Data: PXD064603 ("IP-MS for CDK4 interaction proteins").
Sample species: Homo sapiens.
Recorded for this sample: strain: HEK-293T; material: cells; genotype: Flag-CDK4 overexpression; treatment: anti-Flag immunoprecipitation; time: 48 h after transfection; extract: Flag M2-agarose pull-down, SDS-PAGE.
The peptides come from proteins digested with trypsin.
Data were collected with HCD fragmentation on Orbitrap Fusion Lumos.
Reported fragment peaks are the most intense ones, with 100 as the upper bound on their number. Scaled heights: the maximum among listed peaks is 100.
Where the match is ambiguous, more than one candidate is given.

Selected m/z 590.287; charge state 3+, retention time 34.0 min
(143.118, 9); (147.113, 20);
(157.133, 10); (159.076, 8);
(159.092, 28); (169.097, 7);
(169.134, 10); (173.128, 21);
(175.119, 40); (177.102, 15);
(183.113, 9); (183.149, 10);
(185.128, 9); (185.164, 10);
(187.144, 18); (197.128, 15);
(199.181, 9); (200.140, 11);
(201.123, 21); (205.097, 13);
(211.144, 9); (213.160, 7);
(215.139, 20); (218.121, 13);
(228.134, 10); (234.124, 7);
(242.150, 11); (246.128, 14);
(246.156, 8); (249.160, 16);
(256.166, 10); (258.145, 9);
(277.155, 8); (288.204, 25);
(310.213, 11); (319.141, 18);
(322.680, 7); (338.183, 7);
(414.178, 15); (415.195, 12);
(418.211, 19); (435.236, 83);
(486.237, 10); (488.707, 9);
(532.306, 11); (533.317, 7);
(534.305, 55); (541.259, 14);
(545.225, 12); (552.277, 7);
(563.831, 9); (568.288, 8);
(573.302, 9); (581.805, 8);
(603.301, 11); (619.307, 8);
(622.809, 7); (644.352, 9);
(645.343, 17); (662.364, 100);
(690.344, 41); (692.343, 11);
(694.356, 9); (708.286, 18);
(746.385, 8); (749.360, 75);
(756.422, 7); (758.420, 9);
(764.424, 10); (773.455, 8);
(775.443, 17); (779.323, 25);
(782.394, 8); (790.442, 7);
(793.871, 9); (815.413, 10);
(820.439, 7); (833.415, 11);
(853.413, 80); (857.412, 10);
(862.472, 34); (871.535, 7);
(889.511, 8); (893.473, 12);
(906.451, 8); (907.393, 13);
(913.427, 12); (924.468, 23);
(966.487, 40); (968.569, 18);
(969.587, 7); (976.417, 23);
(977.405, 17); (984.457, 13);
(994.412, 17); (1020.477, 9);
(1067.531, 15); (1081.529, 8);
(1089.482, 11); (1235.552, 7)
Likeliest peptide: FEHMYAQSLQVPYR (prob. 0.99)
PTMs: none
Monoisotopic mass: 1767.8403 Da
Share of listed intensity explained: 31%
Backbone bonds with an ion: 11 of 13
Source protein: ATP-dependent translocase ABCB1 (ABCB1, P08183)
Annotation: 662.364 -> y5, 435.236 -> y3, 534.305 -> y4, 175.119 -> y1, 862.472 -> y7, 779.323 -> b6, 418.211 -> y3-NH3, 708.286 -> b5, 645.343 -> y5-NH3, 775.443 -> y6, 994.412 -> b8, 414.178 -> b3, 218.121 -> y3++, 545.225 -> b4, 1089.482 -> b9-H2O, 758.420 -> y6-NH3, 488.707 -> b8-H2O++, 1235.552 -> b10, 338.183 -> y2